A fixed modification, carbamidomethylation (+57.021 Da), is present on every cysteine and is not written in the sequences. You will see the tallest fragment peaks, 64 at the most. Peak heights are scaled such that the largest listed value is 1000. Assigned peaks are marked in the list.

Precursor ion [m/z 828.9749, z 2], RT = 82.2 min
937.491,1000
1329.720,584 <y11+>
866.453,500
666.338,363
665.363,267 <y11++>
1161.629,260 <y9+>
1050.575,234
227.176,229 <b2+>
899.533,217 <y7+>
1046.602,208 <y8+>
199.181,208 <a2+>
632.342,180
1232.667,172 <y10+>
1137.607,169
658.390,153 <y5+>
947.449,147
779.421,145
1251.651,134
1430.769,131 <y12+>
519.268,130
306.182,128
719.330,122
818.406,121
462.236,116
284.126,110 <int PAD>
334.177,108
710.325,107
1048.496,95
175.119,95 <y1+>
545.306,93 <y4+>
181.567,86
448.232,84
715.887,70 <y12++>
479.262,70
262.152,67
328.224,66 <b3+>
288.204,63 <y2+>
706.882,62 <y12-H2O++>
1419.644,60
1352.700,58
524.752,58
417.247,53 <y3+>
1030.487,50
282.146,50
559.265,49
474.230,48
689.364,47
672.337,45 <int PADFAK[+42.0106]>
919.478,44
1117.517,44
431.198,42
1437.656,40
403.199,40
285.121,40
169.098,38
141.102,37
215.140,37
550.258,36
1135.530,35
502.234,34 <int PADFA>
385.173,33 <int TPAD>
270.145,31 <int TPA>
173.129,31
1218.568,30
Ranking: {"ILTPADFAK[+42.0106]LQELR": 0.99}
Mods: acetylation on K9
Elemental formula: C76H125N19O22
Calculated monoisotopic mass: 1655.9247 Da
Precursor mass error: +6.4 ppm
Bond coverage: 11 of 13
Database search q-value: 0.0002
Species: Saccharomyces cerevisiae

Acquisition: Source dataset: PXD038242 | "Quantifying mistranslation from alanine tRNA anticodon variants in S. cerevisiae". Species of origin: Saccharomyces cerevisiae. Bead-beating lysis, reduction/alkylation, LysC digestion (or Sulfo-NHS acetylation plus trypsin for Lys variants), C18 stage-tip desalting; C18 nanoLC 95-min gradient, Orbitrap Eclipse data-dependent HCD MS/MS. Experimental condition: material: cells; medium: medium lacking leucine and uracil. Protease for the digest: trypsin. The mass spectrometer used was Orbitrap Eclipse, with HCD as the fragmentation method.